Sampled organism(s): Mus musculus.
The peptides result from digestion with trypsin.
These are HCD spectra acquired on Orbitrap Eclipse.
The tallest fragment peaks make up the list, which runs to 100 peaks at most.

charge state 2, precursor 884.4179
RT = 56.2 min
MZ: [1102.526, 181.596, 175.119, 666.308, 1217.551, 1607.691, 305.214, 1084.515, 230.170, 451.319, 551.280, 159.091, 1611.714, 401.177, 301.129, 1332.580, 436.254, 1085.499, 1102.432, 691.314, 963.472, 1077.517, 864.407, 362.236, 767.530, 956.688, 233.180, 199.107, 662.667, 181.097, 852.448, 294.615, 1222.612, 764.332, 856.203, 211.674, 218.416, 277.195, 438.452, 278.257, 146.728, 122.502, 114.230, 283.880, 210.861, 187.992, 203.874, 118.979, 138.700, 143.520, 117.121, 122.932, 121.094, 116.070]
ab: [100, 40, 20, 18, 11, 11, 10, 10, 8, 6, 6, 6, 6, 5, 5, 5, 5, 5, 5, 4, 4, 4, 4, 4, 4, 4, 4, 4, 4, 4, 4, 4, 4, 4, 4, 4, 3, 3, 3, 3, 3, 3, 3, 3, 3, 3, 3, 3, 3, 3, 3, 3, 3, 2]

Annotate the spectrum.
175.119 = y1 +R | 691.314 = y5 | 1102.526 = y9 | 1217.551 = y10 +D | 1332.580 = y11 +D | 436.254 = b1 +[TMTpro]-M | 551.280 = b2 +D | 666.308 = b3 +D | 864.407 = b5 +PT | 963.472 = b6 +V | 1077.517 = b7 +N | 401.177 = y3-NH3 | 1084.515 = y9-H2O | 1085.499 = y9-NH3 | 181.097 = PT-H2O internal | 199.107 = PT internal | 301.129 = NW internal | 159.091 = immonium W | 305.214 = cleaved tag

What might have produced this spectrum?
1) [TMTpro]-MDDPTVNWSNER: 99%

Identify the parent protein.
Eukaryotic peptide chain release factor GTP-binding subunit ERF3A (Gspt1, Q8R050), residues 359 to 370.

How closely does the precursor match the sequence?
By calculation the m/z is 884.4182, which means an error of -0.3 ppm.

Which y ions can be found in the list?
y1, y5, y9, y10 and y11.

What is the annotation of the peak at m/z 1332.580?
Peak at m/z 1332.580, assigned y11: the last 11 residues (DDPTVNWSNER), charge 1+.